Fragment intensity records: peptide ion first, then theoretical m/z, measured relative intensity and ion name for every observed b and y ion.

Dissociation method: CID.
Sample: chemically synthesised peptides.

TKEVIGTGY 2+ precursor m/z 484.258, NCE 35
182.081 (200) <y1>
229.634 (10) <b4^2>
230.150 (310) <b2>
239.103 (300) <y2>
340.150 (50) <y3>
359.193 (20) <b3>
365.211 (10) <b7^2>
393.721 (70) <b8^2>
397.172 (629) <y4>
433.735 (30) <y8^2>
458.261 (470) <b4>
510.256 (559) <y5>
571.345 (999) <b5>
609.324 (30) <y6>
628.366 (60) <b6>
729.414 (260) <b7>
738.367 (450) <y7>
786.436 (230) <b8>

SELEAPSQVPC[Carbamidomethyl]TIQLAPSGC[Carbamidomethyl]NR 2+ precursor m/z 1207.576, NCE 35
530.246 (17) <b5>
593.246 (33) <y5>
690.299 (999) <y6>
714.330 (33) <b7>
761.336 (450) <y7>
842.389 (50) <b8>
874.420 (117) <y8>
894.430 (17) <y16^2>
941.457 (483) <b9>
942.956 (583) <y17^2>
978.475 (416) <y18^2>
1002.479 (283) <y9>
1099.538 (133) <y20^2>
1115.563 (83) <y10>
1164.060 (50) <y21^2>
1216.610 (50) <y11>
1299.589 (33) <b12>
1412.673 (100) <b13>
1473.694 (916) <y13>
1540.731 (33) <b14>
1572.762 (67) <y14>
1653.815 (100) <b15>
1724.852 (250) <b16>
1884.906 (33) <y17>

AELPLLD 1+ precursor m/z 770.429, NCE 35
247.129 (20) <y2>
314.171 (10) <b3>
411.224 (20) <b4>
457.266 (969) <y4>
524.308 (170) <b5>
570.350 (160) <y5>
637.392 (999) <b6>

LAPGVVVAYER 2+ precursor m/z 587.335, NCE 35
438.271 (30) <b5>
467.225 (20) <y3>
495.274 (999) <y9^2>
530.793 (10) <y10^2>
537.340 (20) <b6>
538.262 (30) <y4>
636.408 (20) <b7>
637.330 (30) <y5>
707.445 (20) <b8>
736.399 (50) <y6>
989.541 (40) <y9>

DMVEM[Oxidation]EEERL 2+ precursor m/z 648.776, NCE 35
247.075 (160) <b2>
288.203 (150) <y2>
346.143 (120) <b3>
411.687 (100) <y6^2>
417.246 (130) <y3>
475.186 (110) <b4>
476.208 (80) <y7^2>
525.742 (420) <y8^2>
546.288 (290) <y4>
583.229 (999) <b9^2>
591.263 (70) <y9^2>
622.221 (130) <b5>
675.331 (130) <y5>
751.264 (100) <b6>
822.366 (290) <y6>
880.306 (90) <b7>
951.409 (529) <y7>
1009.349 (120) <b8>
1050.477 (200) <y8>
1165.450 (30) <b9>

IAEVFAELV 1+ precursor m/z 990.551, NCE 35
560.308 (50) <b5>
578.318 (30) <y5>
631.345 (50) <b6>
677.387 (30) <y6>
760.388 (470) <b7>
873.472 (999) <b8>

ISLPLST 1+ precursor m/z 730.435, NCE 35
314.207 (10) <b3>
411.260 (70) <b4>
417.234 (999) <y4>
524.344 (160) <b5>
530.318 (170) <y5>
611.376 (450) <b6>
617.350 (50) <y6>

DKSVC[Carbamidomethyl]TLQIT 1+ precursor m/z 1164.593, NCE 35
430.230 (10) <b4>
590.260 (30) <b5>
691.308 (30) <b6>
735.371 (20) <y6>
804.392 (170) <b7>
932.451 (270) <b8>
1045.535 (999) <b9>
1049.566 (110) <y9>

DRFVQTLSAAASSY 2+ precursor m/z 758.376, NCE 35
269.113 (146) <y2>
272.135 (21) <b2>
356.145 (292) <y3>
419.204 (62) <b3>
427.182 (229) <y4>
430.735 (42) <b7^2>
498.219 (521) <y5>
509.769 (146) <b9^2>
518.272 (271) <b4>
545.288 (396) <b10^2>
569.257 (271) <y6>
580.807 (645) <b11^2>
624.323 (458) <b12^2>
646.331 (396) <b5>
656.289 (749) <y7>
667.839 (229) <b13^2>
700.862 (521) <y13^2>
747.378 (83) <b6>
769.373 (42) <y8>
860.462 (999) <b7>
870.420 (250) <y9>
947.495 (333) <b8>
998.479 (146) <y10>
1018.532 (895) <b9>
1089.569 (812) <b10>
1160.606 (895) <b11>
1244.616 (125) <y12>
1247.638 (271) <b12>

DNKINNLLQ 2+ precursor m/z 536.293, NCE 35
230.077 (30) <b2>
260.160 (240) <y2>
358.172 (110) <b3>
373.245 (170) <y3>
406.717 (70) <b7^2>
463.259 (170) <b8^2>
471.256 (300) <b4>
478.780 (90) <y8^2>
487.287 (280) <y4>
585.299 (180) <b5>
601.330 (250) <y5>
699.342 (190) <b6>
714.414 (160) <y6>
812.426 (350) <b7>
842.509 (80) <y7>
925.510 (999) <b8>